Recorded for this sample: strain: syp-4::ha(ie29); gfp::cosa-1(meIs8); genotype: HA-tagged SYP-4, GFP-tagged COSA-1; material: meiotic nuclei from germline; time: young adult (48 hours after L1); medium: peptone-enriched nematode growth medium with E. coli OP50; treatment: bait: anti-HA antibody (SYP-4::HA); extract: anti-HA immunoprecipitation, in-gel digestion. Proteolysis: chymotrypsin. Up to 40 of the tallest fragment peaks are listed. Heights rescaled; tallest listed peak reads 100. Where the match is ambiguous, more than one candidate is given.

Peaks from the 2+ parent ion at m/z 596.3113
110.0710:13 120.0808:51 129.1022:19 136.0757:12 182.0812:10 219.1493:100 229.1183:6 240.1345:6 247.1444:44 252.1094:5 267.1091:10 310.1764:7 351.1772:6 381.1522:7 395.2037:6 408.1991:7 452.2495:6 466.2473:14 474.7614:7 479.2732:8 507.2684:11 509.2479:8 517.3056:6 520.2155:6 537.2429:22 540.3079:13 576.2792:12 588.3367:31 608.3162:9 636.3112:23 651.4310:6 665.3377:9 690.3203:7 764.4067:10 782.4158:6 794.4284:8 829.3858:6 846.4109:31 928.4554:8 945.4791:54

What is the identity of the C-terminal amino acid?
Tyrosine, written Y.

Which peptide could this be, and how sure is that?
FVVGVNHEKY
Confidence: 99%

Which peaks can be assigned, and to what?
110.0710: imm H, 120.0808: imm F, 136.0757: imm Y, 182.0812: y1, 219.1493: a2, 247.1444: b2, 252.1094: int NH, 267.1091: int HE, 310.1764: y2, 351.1772: int VNH, 381.1522: int NHE, 395.2037: int HEK, 408.1991: int GVNH, 509.2479: int NHEK, 576.2792: y4, 690.3203: y5, 829.3858: y7-NH3, 846.4109: y7, 928.4554: y8-NH3, 945.4791: y8